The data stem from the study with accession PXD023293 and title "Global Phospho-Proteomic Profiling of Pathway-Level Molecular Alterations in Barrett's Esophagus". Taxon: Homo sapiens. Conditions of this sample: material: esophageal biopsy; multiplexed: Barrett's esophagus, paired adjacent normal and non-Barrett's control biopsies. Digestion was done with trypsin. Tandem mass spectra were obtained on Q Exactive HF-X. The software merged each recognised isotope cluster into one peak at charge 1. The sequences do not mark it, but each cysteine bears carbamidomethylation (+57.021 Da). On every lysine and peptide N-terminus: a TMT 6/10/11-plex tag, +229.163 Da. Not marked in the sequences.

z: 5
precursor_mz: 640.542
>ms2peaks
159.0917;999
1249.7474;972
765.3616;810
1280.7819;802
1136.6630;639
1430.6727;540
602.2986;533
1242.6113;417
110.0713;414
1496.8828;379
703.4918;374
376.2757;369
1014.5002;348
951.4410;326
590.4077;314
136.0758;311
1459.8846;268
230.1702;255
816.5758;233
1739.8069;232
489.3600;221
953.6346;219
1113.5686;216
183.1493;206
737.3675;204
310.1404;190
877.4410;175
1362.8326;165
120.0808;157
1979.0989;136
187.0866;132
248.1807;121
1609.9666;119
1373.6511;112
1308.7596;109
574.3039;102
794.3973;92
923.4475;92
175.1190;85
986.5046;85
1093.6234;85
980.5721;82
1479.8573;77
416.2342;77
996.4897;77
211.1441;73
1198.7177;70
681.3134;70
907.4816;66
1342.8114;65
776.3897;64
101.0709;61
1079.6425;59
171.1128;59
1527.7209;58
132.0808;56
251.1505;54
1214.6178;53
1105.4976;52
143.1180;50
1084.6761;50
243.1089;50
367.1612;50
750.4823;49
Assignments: 110.07 [imm. H], 120.08 [imm. F], 143.12 [LG-CO internal], 159.09 [imm. W], 171.11 [LG internal], 175.12 [y_1], 183.15 [PI-CO internal], 211.14 [PI internal], 230.17 [tag ion], 310.14 [PPD internal], 367.16 [GPPD internal], 750.48 [y_4], 776.39 [b_4], 877.44 [b_5], 980.57 [y_6], 986.50 [a_6], 996.49 [b_6-H2O], 1014.50 [b_6], 1079.64 [y_7], 1113.57 [b_7], 1136.66 [y_8], 1214.62 [a_8], 1242.61 [b_8], 1249.75 [y_9], 1362.83 [y_10], 1373.65 [b_9], 1430.67 [b_10], 1459.88 [y_11], 1527.72 [b_11], 1739.81 [b_13]
Proposed peptide: SSWWTHVEMGPPDPILGVTEAFKR - high
PTMs: only the fixed ones | Chemical formula: C142[13C]8H226N34[15N]2O39S | Intensity explained: 51% | From protein: Aspartate aminotransferase, mitochondrial (GOT2, P00505) | Protein positions: 30-53 | Protein's organism: Homo sapiens | Observed mass: 3197.674 Da | Peptide ends: one end was not made by the enzyme